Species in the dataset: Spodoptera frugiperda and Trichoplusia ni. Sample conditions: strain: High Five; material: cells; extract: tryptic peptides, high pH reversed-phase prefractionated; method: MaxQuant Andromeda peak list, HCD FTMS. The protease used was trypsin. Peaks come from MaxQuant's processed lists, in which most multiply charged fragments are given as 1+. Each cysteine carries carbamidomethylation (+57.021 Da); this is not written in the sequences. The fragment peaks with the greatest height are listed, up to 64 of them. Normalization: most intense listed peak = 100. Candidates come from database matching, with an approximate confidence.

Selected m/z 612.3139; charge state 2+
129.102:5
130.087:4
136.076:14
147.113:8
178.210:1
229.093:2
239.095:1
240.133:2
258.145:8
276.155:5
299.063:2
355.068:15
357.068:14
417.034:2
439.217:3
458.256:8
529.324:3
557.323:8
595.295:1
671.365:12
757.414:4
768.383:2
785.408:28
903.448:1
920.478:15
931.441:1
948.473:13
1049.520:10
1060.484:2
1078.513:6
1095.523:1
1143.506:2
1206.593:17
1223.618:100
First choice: RMGIVNNYEK - 0.99
Modified residues: none
Calculated monoisotopic mass: 1222.6128 Da
Mass error: +0.3 ppm
Bond coverage: 6 of 9
Protein: Ubiquitin-like modifier-activating enzyme 5 (LOC113501232, A0A7E5WBS1)
Order not fixed by the main ion series: R1-I4
Fragment annotation:
p	1223.62
b7	785.41
a8	920.48
imm Y	136.08
b8	948.47
b6	671.37
y2-H2O	258.15
y1	147.11
b5	557.32
b4	458.26
y1-H2O	129.10
y2	276.16
y1-NH3	130.09
a7	757.41
a5	529.32
y3	439.22
b7-NH3	768.38
b9-NH3	1060.48
b8-NH3	931.44